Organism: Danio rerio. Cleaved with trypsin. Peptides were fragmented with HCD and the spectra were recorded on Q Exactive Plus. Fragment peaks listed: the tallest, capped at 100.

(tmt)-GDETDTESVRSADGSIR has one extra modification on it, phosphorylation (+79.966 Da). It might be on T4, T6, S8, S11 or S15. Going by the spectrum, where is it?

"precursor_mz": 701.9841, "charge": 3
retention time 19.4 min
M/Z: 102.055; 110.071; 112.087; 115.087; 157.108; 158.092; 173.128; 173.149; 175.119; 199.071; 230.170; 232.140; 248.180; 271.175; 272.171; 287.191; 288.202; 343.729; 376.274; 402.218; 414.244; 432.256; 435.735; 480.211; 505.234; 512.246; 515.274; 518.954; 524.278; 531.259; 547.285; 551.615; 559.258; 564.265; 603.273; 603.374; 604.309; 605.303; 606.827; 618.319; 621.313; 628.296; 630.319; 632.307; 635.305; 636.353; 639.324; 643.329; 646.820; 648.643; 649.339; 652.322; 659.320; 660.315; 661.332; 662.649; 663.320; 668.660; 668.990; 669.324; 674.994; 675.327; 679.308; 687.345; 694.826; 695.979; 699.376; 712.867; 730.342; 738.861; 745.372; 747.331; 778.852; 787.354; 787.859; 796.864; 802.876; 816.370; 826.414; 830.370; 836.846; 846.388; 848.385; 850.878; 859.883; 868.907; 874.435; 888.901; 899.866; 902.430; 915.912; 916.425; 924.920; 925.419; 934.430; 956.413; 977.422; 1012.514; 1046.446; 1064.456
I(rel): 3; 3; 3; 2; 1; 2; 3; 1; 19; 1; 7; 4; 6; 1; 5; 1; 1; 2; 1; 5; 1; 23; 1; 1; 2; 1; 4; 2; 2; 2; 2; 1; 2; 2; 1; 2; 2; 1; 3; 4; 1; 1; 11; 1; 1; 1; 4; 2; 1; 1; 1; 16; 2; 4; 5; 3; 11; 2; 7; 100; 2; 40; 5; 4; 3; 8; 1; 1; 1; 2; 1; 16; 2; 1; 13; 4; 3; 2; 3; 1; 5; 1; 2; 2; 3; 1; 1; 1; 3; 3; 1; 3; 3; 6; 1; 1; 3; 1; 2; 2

With the modification on S11 there is a fit to b10++ at 660.315 and b8 at 1064.456; with it on S8 there is not. When tested against y4 at 432.256, y6 at 618.319 and b13++ at 836.846, the placement at S11 holds and the placement at S15 does not. There is a fit between b10++ at 660.315, b7 at 977.422 and b8 at 1064.456 and S11, and none between b10++ at 660.315, b7 at 977.422 and b8 at 1064.456 and T6. It sits on S11: (tmt)-GDETDTESVRS(ph)ADGSIR.

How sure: 98%
Fragment matches: 102.055 immonium E | 112.087 immonium R-NH3 | 157.108 y1-H2O | 158.092 y1-NH3 | 175.119 y1 | 230.170 intact tag | 271.175 y2-NH3 | 287.191 b1 | 288.202 y2 | 402.218 b2 | 414.244 y4-H2O | 432.256 y4 | 515.274 y10-H3PO4++ | 531.259 b3 | 547.285 y5 | 564.265 y10++ | 604.309 a4 | 618.319 y6 | 630.319 y12-H3PO4++ | 632.307 b4 | 660.315 b10++ | 669.324 parent-H3PO4+++ | 679.308 y12++ | 687.345 y7-H3PO4 | 694.826 b11-H3PO4++ | 695.979 parent-H2O+++ | 730.342 b12-H3PO4++ | 747.331 b5 | 787.859 b13-H3PO4++ | 802.876 y15-H3PO4++ | 816.370 b14-H3PO4++ | 830.370 b6-H2O | 836.846 b13++ | 848.385 b6 | 859.883 b15-H3PO4++ | 899.866 b15-H2O++ | 916.425 b16-H3PO4++ | 956.413 b16-H2O++ | 977.422 b7 | 1046.446 b8-H2O | 1064.456 b8